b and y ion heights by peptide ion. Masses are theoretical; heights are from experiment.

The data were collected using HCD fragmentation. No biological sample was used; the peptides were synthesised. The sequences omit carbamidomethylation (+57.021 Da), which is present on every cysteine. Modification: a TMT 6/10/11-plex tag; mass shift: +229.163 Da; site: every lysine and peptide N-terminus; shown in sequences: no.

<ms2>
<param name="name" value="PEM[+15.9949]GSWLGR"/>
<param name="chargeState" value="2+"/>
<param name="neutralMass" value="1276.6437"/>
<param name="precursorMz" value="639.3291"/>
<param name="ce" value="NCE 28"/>
<msms>
<p mz="175.119" intensity="1.00" ion="y(1)"/>
<p mz="232.140" intensity="0.23" ion="y(2)"/>
<p mz="345.224" intensity="0.18" ion="y(3)"/>
<p mz="456.266" intensity="0.95" ion="b(2)"/>
<p mz="531.304" intensity="0.11" ion="y(4)"/>
<p mz="603.301" intensity="0.10" ion="b(3)"/>
<p mz="618.336" intensity="0.51" ion="y(5)"/>
<p mz="660.322" intensity="0.13" ion="b(4)"/>
<p mz="675.357" intensity="0.26" ion="y(6)"/>
<p mz="747.354" intensity="0.28" ion="b(5)"/>
<p mz="822.393" intensity="0.36" ion="y(7)"/>
<p mz="933.434" intensity="0.40" ion="b(6)"/>
<p mz="1046.518" intensity="0.27" ion="b(7)"/>
<p mz="1103.539" intensity="0.32" ion="b(8)"/>
</msms>
</ms2>

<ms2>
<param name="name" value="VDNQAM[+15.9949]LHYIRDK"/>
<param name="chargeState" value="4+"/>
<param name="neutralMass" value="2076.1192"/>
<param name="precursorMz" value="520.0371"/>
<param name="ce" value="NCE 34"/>
<msms>
<p mz="324.206" intensity="0.03" ion="y(3)(2+)"/>
<p mz="329.239" intensity="0.25" ion="b(1)"/>
<p mz="354.208" intensity="0.19" ion="y(6)(3+)"/>
<p mz="376.276" intensity="0.15" ion="y(1)"/>
<p mz="380.748" intensity="0.07" ion="y(4)(2+)"/>
<p mz="391.903" intensity="0.07" ion="y(7)(3+)"/>
<p mz="440.915" intensity="0.07" ion="y(8)(3+)"/>
<p mz="444.266" intensity="0.47" ion="b(2)"/>
<p mz="462.279" intensity="0.47" ion="y(5)(2+)"/>
<p mz="464.594" intensity="0.07" ion="y(9)(3+)"/>
<p mz="491.303" intensity="0.06" ion="y(2)"/>
<p mz="507.280" intensity="0.02" ion="y(10)(3+)"/>
<p mz="529.615" intensity="0.01" ion="b(11)(3+)"/>
<p mz="530.809" intensity="1.00" ion="y(6)(2+)"/>
<p mz="558.308" intensity="0.48" ion="b(3)"/>
<p mz="577.795" intensity="0.02" ion="b(8)(2+)"/>
<p mz="587.351" intensity="0.83" ion="y(7)(2+)"/>
<p mz="660.868" intensity="0.49" ion="y(8)(2+)"/>
<p mz="686.367" intensity="0.35" ion="b(4)"/>
<p mz="696.387" intensity="0.28" ion="y(9)(2+)"/>
<p mz="757.404" intensity="0.16" ion="b(5)"/>
<p mz="904.440" intensity="0.04" ion="b(6)"/>
<p mz="1017.524" intensity="0.02" ion="b(7)"/>
</msms>
</ms2>

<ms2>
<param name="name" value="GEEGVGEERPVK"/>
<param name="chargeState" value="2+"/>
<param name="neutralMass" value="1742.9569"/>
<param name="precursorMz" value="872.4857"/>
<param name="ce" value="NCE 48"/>
<msms>
<p mz="287.192" intensity="0.59" ion="b(1)"/>
<p mz="376.276" intensity="1.00" ion="y(1)"/>
<p mz="416.234" intensity="0.75" ion="b(2)"/>
<p mz="475.344" intensity="0.15" ion="y(2)"/>
<p mz="545.277" intensity="0.53" ion="b(3)"/>
<p mz="572.397" intensity="0.82" ion="y(3)"/>
<p mz="586.791" intensity="0.02" ion="b(9)(2+)"/>
<p mz="602.298" intensity="0.75" ion="b(4)"/>
<p mz="701.367" intensity="0.24" ion="b(5)"/>
<p mz="728.498" intensity="0.11" ion="y(4)"/>
<p mz="758.388" intensity="0.21" ion="b(6)"/>
<p mz="857.541" intensity="0.10" ion="y(5)"/>
<p mz="887.431" intensity="0.19" ion="b(7)"/>
<p mz="1016.473" intensity="0.10" ion="b(8)"/>
<p mz="1043.605" intensity="0.03" ion="y(7)"/>
<p mz="1172.574" intensity="0.02" ion="b(9)"/>
<p mz="1199.695" intensity="0.07" ion="y(9)"/>
<p mz="1328.737" intensity="0.05" ion="y(10)"/>
</msms>
</ms2>

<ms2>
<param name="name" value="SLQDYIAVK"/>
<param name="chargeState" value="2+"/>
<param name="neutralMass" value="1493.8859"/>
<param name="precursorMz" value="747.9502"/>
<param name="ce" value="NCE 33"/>
<msms>
<p mz="317.202" intensity="0.28" ion="b(1)"/>
<p mz="376.276" intensity="1.00" ion="y(1)"/>
<p mz="430.286" intensity="0.26" ion="b(2)"/>
<p mz="475.344" intensity="0.22" ion="y(2)"/>
<p mz="546.381" intensity="0.45" ion="y(3)"/>
<p mz="558.345" intensity="0.17" ion="b(3)"/>
<p mz="659.465" intensity="0.20" ion="y(4)"/>
<p mz="673.372" intensity="0.64" ion="b(4)"/>
<p mz="822.529" intensity="0.34" ion="y(5)"/>
<p mz="836.435" intensity="0.27" ion="b(5)"/>
<p mz="937.556" intensity="0.14" ion="y(6)"/>
<p mz="949.519" intensity="0.21" ion="b(6)"/>
<p mz="1020.556" intensity="0.37" ion="b(7)"/>
<p mz="1065.614" intensity="0.12" ion="y(7)"/>
<p mz="1119.625" intensity="0.21" ion="b(8)"/>
</msms>
</ms2>

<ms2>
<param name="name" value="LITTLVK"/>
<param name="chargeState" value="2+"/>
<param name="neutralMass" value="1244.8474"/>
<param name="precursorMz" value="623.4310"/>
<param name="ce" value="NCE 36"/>
<msms>
<p mz="343.254" intensity="1.00" ion="b(1)"/>
<p mz="376.276" intensity="0.68" ion="y(1)"/>
<p mz="456.338" intensity="0.58" ion="b(2)"/>
<p mz="475.344" intensity="0.40" ion="y(2)"/>
<p mz="557.386" intensity="0.27" ion="b(3)"/>
<p mz="588.428" intensity="0.27" ion="y(3)"/>
<p mz="658.434" intensity="0.33" ion="b(4)"/>
<p mz="689.476" intensity="0.34" ion="y(4)"/>
<p mz="771.518" intensity="0.35" ion="b(5)"/>
<p mz="790.524" intensity="0.67" ion="y(5)"/>
<p mz="870.586" intensity="0.25" ion="b(6)"/>
<p mz="903.608" intensity="0.51" ion="y(6)"/>
</msms>
</ms2>

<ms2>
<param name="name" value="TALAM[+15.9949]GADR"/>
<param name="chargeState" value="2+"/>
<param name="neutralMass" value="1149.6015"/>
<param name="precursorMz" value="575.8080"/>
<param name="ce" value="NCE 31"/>
<msms>
<p mz="175.119" intensity="1.00" ion="y(1)"/>
<p mz="290.146" intensity="0.02" ion="y(2)"/>
<p mz="331.218" intensity="0.24" ion="b(1)"/>
<p mz="402.255" intensity="0.20" ion="b(2)"/>
<p mz="418.204" intensity="0.10" ion="y(4)"/>
<p mz="515.339" intensity="0.24" ion="b(3)"/>
<p mz="565.240" intensity="0.04" ion="y(5)"/>
<p mz="586.376" intensity="0.35" ion="b(4)"/>
<p mz="636.277" intensity="0.08" ion="y(6)"/>
<p mz="733.412" intensity="0.13" ion="b(5)"/>
<p mz="749.361" intensity="0.08" ion="y(7)"/>
<p mz="790.433" intensity="0.07" ion="b(6)"/>
<p mz="820.398" intensity="0.17" ion="y(8)"/>
<p mz="861.470" intensity="0.09" ion="b(7)"/>
<p mz="976.497" intensity="0.42" ion="b(8)"/>
</msms>
</ms2>

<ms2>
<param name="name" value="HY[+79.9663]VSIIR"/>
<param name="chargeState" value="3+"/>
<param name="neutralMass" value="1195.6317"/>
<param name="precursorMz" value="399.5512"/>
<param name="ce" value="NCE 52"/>
<msms>
<p mz="175.119" intensity="0.80" ion="y(1)"/>
<p mz="184.118" intensity="0.19" ion="b(1)(2+)"/>
<p mz="288.203" intensity="0.18" ion="y(2)"/>
<p mz="305.633" intensity="0.02" ion="b(2)(2+)"/>
<p mz="367.229" intensity="1.00" ion="b(1)"/>
<p mz="401.287" intensity="0.05" ion="y(3)"/>
<p mz="488.319" intensity="0.12" ion="y(4)"/>
<p mz="587.388" intensity="0.01" ion="y(5)"/>
<p mz="610.259" intensity="0.05" ion="b(2)"/>
</msms>
</ms2>

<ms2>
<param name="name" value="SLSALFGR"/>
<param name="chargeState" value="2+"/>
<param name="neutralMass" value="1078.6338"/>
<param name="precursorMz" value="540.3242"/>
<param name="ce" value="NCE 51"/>
<msms>
<p mz="175.119" intensity="0.53" ion="y(1)"/>
<p mz="232.140" intensity="0.14" ion="y(2)"/>
<p mz="317.202" intensity="0.41" ion="b(1)"/>
<p mz="379.209" intensity="0.09" ion="y(3)"/>
<p mz="430.286" intensity="0.35" ion="b(2)"/>
<p mz="492.293" intensity="0.04" ion="y(4)"/>
<p mz="517.318" intensity="1.00" ion="b(3)"/>
<p mz="563.330" intensity="0.04" ion="y(5)"/>
<p mz="588.355" intensity="0.53" ion="b(4)"/>
<p mz="650.362" intensity="0.06" ion="y(6)"/>
<p mz="701.440" intensity="0.07" ion="b(5)"/>
<p mz="763.446" intensity="0.03" ion="y(7)"/>
</msms>
</ms2>